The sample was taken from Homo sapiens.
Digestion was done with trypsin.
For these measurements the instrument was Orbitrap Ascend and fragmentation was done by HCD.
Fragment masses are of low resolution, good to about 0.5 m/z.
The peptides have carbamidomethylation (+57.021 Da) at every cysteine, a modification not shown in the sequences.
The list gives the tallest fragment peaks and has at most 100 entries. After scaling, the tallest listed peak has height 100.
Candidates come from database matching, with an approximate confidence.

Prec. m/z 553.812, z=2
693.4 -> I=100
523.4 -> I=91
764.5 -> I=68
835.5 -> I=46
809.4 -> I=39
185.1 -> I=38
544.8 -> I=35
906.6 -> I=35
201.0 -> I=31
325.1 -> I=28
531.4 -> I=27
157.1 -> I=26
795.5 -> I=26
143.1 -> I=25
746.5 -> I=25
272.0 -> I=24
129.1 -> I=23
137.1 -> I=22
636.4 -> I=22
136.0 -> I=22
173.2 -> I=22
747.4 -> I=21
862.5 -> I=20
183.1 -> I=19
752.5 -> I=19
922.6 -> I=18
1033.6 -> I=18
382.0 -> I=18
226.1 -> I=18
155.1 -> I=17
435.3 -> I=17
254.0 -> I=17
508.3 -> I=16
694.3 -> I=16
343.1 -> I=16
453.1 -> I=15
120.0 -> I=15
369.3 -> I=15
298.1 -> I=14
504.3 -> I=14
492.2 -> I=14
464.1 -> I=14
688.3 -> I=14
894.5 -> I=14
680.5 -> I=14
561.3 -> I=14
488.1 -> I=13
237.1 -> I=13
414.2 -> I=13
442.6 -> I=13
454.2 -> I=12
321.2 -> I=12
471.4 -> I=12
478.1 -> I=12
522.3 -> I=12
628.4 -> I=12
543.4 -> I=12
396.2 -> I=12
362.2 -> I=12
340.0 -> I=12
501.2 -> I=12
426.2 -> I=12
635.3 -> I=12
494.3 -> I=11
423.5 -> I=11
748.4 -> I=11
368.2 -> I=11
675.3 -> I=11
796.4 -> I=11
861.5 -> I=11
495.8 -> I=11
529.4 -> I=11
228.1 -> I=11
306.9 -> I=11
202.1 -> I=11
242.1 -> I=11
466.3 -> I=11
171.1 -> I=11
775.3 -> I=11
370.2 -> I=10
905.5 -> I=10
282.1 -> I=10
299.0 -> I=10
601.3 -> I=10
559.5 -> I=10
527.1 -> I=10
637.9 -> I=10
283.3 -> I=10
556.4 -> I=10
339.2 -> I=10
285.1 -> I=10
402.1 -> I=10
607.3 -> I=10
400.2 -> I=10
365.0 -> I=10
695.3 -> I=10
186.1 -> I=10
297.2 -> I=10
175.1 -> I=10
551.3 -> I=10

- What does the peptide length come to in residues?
  Residue count: 12.

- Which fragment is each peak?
  - 185.1: y1
- 369.3: y3
- 426.2: y4
- 523.4: y5
- 636.4: y6
- 693.4: y7
- 764.5: y8
- 835.5: y9
- 906.6: y10
- 201.0: b2
- 343.1: b4
- 414.2: b5
- 922.6: b11
- 183.1: b2-H2O
- 396.2: b5-H2O
- 173.2: a2
- 544.8: parent-H2O^2
- 694.3: y7 isotope

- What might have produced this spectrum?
  EAAAAGLPGLAR[Label:13C(6)15N(4)]
P(correct): 0.99
Lower-ranked matches: nothing close

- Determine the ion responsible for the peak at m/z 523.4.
  Assignment for m/z 523.4: y5, i.e. the last 5 residues (PGLAR), charge 1+.

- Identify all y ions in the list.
  y1, y3, y4, y5, y6, y7, y8, y9 and y10.

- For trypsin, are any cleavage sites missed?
  Missed sites: 0.

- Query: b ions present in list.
  b2, b4, b5 and b11.